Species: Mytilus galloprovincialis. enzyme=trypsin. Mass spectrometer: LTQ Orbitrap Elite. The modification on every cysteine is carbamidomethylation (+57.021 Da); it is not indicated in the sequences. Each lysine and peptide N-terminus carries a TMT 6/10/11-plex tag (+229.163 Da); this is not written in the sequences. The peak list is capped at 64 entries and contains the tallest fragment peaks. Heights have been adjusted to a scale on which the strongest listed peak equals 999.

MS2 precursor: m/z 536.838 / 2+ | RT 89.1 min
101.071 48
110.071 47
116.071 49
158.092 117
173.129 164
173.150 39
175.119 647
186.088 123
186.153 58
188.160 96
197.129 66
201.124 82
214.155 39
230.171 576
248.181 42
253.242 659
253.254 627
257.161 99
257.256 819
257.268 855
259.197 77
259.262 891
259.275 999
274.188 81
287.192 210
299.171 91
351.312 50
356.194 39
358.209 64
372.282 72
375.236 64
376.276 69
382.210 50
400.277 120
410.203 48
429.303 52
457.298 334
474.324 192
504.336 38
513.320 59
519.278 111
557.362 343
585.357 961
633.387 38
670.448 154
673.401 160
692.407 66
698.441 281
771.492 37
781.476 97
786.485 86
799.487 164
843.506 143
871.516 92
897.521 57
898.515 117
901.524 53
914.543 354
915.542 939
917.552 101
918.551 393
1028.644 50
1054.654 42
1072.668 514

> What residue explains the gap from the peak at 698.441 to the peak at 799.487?
A difference of 101.046 is observed; it matches threonine (T), residue mass 101.048.

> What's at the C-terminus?
Arginine, R.

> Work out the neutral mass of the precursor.
Mass (neutral) 1071.661 Da, computed as (m/z − 1.00728) × 2.

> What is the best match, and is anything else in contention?
GLGQITVR
Confidence: secure, 99%

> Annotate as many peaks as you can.
101.071 Q immonium, 158.092 y1-17, 175.119 y1, 230.171 intact tag, 257.161 y2-17, 259.197 a1, 274.188 y2, 287.192 b1, 299.171 LGQ internal, 358.209 y3-17, 372.282 a2, 375.236 y3, 400.277 b2, 429.303 a3, 457.298 b3, 557.362 a4, 585.357 b4, 670.448 a5, 673.401 y6, 698.441 b5, 771.492 a6, 781.476 b6-18, 786.485 y7, 799.487 b6, 1072.668 precursor

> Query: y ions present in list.
y1, y2, y3, y6 and y7.

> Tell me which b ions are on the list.
b1, b2, b3, b4, b5 and b6.

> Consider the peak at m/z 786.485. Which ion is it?
Assignment for m/z 786.485: y7, i.e. the last 7 residues (LGQITVR), charge 1+.

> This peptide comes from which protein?
Copine-8 (MGAL_10B008809, A0A8B6FRD8), residues 129 to 136.